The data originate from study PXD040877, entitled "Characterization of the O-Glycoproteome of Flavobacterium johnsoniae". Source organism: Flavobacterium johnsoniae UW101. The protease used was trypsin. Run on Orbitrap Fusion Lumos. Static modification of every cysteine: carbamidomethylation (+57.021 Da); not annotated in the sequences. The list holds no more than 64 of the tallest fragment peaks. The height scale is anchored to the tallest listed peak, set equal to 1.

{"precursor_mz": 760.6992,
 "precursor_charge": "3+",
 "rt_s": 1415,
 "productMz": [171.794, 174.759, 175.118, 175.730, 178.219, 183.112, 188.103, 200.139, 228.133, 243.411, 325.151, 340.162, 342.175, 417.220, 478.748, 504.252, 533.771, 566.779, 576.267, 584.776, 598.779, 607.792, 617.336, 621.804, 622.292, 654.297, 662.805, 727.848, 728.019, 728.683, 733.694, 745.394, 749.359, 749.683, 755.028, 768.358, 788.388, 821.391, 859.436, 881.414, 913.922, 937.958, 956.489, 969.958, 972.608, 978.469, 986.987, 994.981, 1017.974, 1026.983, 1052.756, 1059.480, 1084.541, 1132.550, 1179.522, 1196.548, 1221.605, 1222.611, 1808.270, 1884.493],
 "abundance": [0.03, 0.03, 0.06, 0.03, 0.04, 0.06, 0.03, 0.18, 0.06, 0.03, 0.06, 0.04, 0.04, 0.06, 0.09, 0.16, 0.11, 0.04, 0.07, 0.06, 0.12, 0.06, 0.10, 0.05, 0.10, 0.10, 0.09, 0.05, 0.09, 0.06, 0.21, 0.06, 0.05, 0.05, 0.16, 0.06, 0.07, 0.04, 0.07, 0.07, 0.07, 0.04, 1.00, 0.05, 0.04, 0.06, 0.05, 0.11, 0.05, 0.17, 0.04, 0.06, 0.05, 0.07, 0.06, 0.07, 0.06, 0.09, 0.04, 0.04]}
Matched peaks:
175.118,y1
417.220,y4
504.252,y5
617.336,y6
745.394,y7
859.436,y8
956.489,y9
478.748,y9++
1084.541,y10
1221.605,y11
969.958,y17++
1026.983,y18++
228.133,b2
342.175,b3
1059.480,b9
1196.548,b10
598.779,b10++
662.805,b11++
768.358,b13++
533.771,y10-H2O++
937.958,y17-CH4SO++
994.981,y18-CH4SO++
1017.974,y18-H2O++
325.151,b3-NH3
1132.550,b10-CH4SO
1179.522,b10-NH3
654.297,b11-NH3++
200.139,a2
755.028,parent-NH3+++
340.162,internal QPN
Assignment: QVNLADRM(+15.99)DHQPNQLSGGQR - near certain, 99%
Calculated mass: 2279.0825 Da | Error: -3.0 ppm | Bond coverage: 11 of 19 | From protein: ABC transporter related (Fjoh_5001, A5F9X3) | Protein's organism: Flavobacterium johnsoniae | Precursor neutral mass: 2279.076 Da